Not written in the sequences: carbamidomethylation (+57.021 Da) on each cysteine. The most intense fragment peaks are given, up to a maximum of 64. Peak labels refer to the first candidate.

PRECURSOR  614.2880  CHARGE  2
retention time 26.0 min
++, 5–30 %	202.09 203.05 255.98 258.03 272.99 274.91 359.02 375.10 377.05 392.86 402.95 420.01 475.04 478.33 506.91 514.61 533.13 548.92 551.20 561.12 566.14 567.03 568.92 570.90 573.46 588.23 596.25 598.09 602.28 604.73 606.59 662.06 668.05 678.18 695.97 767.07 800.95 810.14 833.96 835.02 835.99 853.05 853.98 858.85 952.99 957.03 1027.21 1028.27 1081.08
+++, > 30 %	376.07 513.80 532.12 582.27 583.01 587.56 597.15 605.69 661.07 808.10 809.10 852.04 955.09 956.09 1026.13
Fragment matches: 274.91 y2, 376.07 y3, 475.04 y4, 532.12 y5, 661.07 y6, 808.10 y7, 955.09 y8, 1026.13 y9, 513.80 y9++, 272.99 b3, 420.01 b4, 567.03 b5, 695.97 b6, 852.04 b8, 952.99 b9, 1081.08 b10, 359.02 y3-NH3, 255.98 b3-NH3, 402.95 b4-NH3, 548.92 b5-H2O, 678.18 b6-H2O, 833.96 b8-H2O, 835.02 b8-NH3, 377.05 y3 13C, 533.13 y5 13C, 662.06 y6 13C, 809.10 y7 13C, 835.99 b8-NH3 13C, 956.09 y8 13C, 1027.21 y9 13C
Ranking:
- SNAFM[+15.9949]EGVTQK [very strong]
PTMs: oxidation on M5
Elemental formula: C51H82N14O19S
Calculated monoisotopic mass: 1226.5601 Da
Error: +1.1 ppm
Share of listed intensity explained: 54%
Bond coverage: 9 of 10
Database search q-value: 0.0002
Observed mass: 1226.561 Da
Order not fixed by the main ion series: S1-N2

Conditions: Cleavage enzyme: trypsin. Fragmentation | CID. Fragment masses are of low resolution, good to about 0.5 m/z.